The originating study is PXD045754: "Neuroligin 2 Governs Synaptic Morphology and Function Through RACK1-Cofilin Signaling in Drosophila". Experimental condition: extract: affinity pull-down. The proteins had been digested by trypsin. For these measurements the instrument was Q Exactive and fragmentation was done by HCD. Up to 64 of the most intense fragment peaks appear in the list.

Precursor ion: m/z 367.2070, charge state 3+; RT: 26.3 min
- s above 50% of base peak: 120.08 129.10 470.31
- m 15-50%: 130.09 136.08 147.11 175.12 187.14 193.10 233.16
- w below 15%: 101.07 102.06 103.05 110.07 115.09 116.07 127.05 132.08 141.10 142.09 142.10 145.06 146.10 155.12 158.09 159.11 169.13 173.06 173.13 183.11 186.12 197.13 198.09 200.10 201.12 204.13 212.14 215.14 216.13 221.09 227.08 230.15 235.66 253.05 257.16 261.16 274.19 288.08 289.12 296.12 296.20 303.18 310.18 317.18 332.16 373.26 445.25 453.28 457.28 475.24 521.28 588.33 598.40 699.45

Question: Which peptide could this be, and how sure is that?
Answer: DGDLTKPVVR
Estimated confidence: 99%

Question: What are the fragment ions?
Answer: [(145.06, "a2"), (158.09, "y1-17"), (173.06, "b2"), (175.12, "y1"), (235.66, "y4^2"), (257.16, "y2-17"), (274.19, "y2"), (288.08, "b3"), (296.20, "int PVV"), (373.26, "y3"), (453.28, "y4-17"), (470.31, "y4"), (598.40, "y5"), (699.45, "y6")]

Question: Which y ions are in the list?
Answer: y1, y2, y3, y4, y5 and y6.

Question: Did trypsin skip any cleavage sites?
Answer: None.